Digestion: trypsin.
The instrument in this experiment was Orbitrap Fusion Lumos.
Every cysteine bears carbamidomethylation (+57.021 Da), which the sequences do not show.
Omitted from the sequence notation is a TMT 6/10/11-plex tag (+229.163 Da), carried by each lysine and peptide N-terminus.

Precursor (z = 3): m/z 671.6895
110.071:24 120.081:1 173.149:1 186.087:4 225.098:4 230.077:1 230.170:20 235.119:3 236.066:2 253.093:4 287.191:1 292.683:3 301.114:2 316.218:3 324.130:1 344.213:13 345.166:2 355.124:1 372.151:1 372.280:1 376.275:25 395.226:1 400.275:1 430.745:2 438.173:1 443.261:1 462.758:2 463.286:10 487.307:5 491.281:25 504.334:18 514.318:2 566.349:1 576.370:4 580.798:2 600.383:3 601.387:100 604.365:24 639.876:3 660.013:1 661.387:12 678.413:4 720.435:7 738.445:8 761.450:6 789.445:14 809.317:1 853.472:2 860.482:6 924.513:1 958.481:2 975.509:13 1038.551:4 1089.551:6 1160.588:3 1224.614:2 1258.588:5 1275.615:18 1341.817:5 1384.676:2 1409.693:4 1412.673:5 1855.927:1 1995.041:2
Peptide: NFIGQADNADHPQK (confidence 0.99)
Modified residues: only the fixed ones
Monoisotopic mass: 2012.0481 Da
Precursor mass error: -0.7 ppm
Share of listed intensity explained: 91%
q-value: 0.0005
Observed mass: 2012.047 Da
Stretches of unproven order: none
Fragment matches: y1 = 376.275, y2 = 504.334, y3 = 601.387, y4 = 738.445, y5 = 853.472, y6 = 924.513, y6^2 = 462.758, y7 = 1038.551, y9 = 1224.614, y11 = 1409.693, b1 = 344.213, b2 = 491.281, b3 = 604.365, b4 = 661.387, b5 = 789.445, b6 = 860.482, b7 = 975.509, b8 = 1089.551, b9 = 1160.588, b10 = 1275.615, b11 = 1412.673, y2-NH3 = 487.307, y3-NH3^2 = 292.683, y4-H2O = 720.435, b7-NH3 = 958.481, b10-NH3 = 1258.588, a1 = 316.218, a2 = 463.286, a3 = 576.370, a5 = 761.450, a11 = 1384.676, int. GQ = 186.087, int. DH-CO = 225.098, int. DN = 230.077, int. HP = 235.119, int. DH = 253.093, int. ADN = 301.114, int. ADH = 324.130, int. GQAD = 372.151, int. NADH = 438.173, immonium H = 110.071, immonium F = 120.081, tag ion = 230.170